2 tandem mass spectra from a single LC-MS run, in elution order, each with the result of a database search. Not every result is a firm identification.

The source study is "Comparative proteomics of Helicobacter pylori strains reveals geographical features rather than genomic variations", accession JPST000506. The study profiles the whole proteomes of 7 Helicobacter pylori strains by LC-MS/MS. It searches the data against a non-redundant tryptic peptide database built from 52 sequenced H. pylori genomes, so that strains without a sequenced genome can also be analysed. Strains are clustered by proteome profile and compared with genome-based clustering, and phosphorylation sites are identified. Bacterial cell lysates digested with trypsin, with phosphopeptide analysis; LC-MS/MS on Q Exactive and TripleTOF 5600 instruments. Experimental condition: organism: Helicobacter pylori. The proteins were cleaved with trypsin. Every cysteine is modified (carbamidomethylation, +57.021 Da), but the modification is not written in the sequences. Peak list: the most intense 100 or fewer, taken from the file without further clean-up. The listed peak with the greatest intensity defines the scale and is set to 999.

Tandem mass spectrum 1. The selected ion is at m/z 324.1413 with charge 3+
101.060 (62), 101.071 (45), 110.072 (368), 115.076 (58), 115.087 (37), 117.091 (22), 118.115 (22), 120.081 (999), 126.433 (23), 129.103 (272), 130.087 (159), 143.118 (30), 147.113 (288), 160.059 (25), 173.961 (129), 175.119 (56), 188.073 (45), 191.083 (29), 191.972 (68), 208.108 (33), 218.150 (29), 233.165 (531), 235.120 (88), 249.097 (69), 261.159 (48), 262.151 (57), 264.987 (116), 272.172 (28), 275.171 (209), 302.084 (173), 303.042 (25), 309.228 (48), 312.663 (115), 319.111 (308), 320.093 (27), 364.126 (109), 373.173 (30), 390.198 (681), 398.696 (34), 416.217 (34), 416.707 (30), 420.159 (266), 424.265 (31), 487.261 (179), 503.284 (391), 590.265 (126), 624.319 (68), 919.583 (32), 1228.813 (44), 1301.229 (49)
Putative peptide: none found

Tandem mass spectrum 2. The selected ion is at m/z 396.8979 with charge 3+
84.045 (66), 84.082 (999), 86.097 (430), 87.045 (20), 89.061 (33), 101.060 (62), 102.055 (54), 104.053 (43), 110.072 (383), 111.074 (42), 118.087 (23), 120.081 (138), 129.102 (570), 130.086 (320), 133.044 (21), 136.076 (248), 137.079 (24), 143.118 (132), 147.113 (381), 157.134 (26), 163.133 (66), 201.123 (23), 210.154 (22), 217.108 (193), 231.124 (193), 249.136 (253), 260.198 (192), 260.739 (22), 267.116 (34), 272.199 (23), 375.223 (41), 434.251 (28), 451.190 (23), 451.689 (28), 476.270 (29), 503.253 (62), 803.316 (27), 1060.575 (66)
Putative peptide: no confident match